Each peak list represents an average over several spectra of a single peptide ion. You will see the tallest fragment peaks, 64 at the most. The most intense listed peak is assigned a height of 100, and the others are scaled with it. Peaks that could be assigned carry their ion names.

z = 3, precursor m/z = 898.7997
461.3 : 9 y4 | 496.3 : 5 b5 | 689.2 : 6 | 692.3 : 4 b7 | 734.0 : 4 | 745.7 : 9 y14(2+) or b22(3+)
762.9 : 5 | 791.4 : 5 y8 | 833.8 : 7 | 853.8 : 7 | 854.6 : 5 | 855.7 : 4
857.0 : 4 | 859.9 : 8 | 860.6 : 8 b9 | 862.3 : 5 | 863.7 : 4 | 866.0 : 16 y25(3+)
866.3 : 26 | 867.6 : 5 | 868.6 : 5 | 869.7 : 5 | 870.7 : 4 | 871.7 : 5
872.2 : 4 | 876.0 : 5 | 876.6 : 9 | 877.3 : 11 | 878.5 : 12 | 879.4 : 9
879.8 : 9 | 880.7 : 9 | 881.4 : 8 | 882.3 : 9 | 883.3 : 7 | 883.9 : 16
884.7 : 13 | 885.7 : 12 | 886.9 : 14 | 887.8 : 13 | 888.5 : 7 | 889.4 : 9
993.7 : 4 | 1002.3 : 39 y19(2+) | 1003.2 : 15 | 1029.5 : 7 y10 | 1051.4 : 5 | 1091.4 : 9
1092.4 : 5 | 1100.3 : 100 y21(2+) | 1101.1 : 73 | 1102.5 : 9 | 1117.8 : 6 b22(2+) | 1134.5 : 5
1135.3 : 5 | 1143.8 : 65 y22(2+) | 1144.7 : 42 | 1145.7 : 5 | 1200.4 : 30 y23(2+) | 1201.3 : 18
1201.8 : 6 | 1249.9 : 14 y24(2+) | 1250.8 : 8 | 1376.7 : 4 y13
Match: VPVLSPVPAESELPHLHTGTGDSAQR [99%]
Mods: none | Molecular formula: C117H188N34O39 | Theoretical neutral mass: 2693.3773 Da | Intensity explained: 40% | Protein's organism: Rattus norvegicus | Order not fixed by the main ion series: P6-V7, P8-A9, E10-L13, P14-L16, H17-T18, G19-D22, S23-R26

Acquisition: The sample was sourced from Rattus norvegicus. Fragmentation = CID. MS2 resolution: low (0.5 m/z tolerance).